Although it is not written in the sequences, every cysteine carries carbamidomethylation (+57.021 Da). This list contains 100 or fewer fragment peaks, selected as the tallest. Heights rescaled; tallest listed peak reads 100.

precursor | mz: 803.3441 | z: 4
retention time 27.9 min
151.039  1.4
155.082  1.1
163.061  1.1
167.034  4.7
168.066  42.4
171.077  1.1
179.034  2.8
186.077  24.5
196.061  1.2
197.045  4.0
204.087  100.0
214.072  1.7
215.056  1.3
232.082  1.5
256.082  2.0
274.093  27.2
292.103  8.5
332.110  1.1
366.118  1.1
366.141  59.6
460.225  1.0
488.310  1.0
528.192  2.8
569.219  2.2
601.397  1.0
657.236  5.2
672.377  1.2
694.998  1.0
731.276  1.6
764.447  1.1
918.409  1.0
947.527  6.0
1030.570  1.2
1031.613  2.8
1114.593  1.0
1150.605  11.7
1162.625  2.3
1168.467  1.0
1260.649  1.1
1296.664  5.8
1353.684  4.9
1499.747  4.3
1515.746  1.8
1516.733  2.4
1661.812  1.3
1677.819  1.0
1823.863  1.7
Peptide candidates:
1) N(HexNAc5Hex5Fuc1NeuAc1)MTLLVEK [90%]
Modifications: an N-glycan of composition HexNAc5Hex5Fuc1NeuAc1 on N1 | Elemental formula: C128H216N16O75S | Calculated mass: 3209.3301 Da | Precursor error: +5.4 ppm | Explained intensity: 87% | Bonds covered: 3 of 7 | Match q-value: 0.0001 | Observed mass: 3209.347 Da | Order taken from the database: N1-T3, L5-V6, E7-K8
Fragment annotation:
204.087,ox HexNAc
366.141,ox HexHexNAc
168.066,ox HexNAc-2H2O
274.093,ox NeuAc-H2O
186.077,ox HexNAc-H2O
1150.605,Y1
292.103,ox NeuAc
947.527,Y0
1296.664,Y1+Fuc
657.236,ox HexHexNAcNeuAc
1353.684,Y2
1499.747,Y2+Fuc
528.192,ox Hex2HexNAc
1515.746,Y3
672.377,b6
1677.819,Y4
601.397,y5
460.225,b4
488.310,y4

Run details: Digestion was done with trypsin. Fragmented using HCD.